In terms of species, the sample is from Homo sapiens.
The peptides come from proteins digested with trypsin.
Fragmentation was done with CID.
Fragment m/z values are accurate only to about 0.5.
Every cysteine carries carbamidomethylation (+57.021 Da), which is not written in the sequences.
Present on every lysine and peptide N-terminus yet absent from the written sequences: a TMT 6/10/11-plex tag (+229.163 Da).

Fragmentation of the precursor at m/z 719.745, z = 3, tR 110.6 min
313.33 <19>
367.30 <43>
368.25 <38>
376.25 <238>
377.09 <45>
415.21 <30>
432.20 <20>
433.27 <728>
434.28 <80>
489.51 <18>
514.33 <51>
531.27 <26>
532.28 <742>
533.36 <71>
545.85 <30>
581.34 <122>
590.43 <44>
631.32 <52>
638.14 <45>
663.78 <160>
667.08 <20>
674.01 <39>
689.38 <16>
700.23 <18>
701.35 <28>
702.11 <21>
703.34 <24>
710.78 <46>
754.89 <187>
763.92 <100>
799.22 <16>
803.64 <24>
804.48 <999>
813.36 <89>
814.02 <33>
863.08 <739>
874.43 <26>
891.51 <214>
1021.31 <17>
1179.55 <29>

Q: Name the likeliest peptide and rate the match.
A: LSDESIFSAFLSVVGK
Assignment confidence: high, 99%
Next best: none close

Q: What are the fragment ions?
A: [(804.48, "b13-H2O^2"), (532.28, "y3"), (863.08, "b14^2"), (433.27, "y2"), (376.25, "y1"), (891.51, "b15^2"), (754.89, "b12-H2O^2"), (663.78, "b10^2"), (581.34, "b9-H2O^2"), (763.92, "b12^2"), (813.36, "b13^2"), (434.28, "y2 13C"), (533.36, "y3 13C"), (631.32, "y4"), (514.33, "y3-H2O"), (377.09, "y1 13C"), (590.43, "b9^2"), (545.85, "b8-H2O^2"), (415.21, "y2-H2O"), (1179.55, "b9"), (701.35, "y5-NH3"), (874.43, "b6")]